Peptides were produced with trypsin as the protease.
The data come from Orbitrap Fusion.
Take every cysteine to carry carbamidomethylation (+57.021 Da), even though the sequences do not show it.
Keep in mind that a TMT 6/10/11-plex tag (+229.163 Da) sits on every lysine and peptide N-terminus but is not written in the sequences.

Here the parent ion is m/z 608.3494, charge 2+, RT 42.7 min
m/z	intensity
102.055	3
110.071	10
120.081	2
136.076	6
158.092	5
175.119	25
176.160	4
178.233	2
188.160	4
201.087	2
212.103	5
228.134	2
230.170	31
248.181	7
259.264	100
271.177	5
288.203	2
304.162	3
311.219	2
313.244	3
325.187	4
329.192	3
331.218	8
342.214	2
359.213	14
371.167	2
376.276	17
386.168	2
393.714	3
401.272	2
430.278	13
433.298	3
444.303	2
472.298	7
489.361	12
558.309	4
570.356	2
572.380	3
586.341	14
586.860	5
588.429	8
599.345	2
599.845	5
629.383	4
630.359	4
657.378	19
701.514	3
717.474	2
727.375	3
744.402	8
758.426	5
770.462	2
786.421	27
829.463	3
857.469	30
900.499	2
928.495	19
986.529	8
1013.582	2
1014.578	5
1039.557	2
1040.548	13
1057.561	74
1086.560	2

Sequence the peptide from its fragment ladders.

From precursor m/z 608.3494 and charge 2+, the neutral mass comes to 1214.684 Da.

Reading from the C-terminal end, the y series starts at water plus a proton (19.018):
y1 175.119: +156.101 = R
y2 288.203: +113.084 = L/I
y4 430.278: +142.075 = perhaps A + A
y6 630.359: +200.081 = a gap that could be A + E
y7 744.402: +114.043 = N
Last y ion to whole peptide (MH+): 471.29 = a gap that could be E + L/I, after taking off the terminal +229.16

For the b series, read from the N-terminus and start from a proton (1.007):
b1 359.213: +358.206 = E with the terminal +229.16
b2 472.298: +113.085 = L/I
b3 586.341: +114.043 = N
b4 657.378: +71.037 = A
b5 786.421: +129.043 = E
b7 928.495: +142.074 = perhaps A + A
What remains between the final b ion and the whole peptide (MH+, less water)? 269.19 = a gap that could be L/I + R

Putting the steps together: ELNAE[142.074 Da]LR. This is not a full sequence. Any L could be I.

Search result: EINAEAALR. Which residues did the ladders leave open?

AA accounts for the 142.074 gap (calc. 142.074).
Total: 1214.682 Da calculated, 1214.684 Da from the precursor.

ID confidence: 0.99
What each peak is: 102.055: immonium E; 158.092: y1-NH3+; 175.119: y1+; 230.170: tag ion; 271.177: y2-NH3+; 288.203: y2+; 331.218: a1+; 342.214: y3-NH3+; 359.213: b1+; 386.168: int. NAEA; 430.278: y4+; 444.303: a2+; 472.298: b2+; 586.341: b3+; 599.345: precursor-H2O++; 629.383: a4+; 630.359: y6+; 657.378: b4+; 727.375: y7-NH3+; 744.402: y7+; 758.426: a5+; 786.421: b5+; 900.499: a7+; 928.495: b7+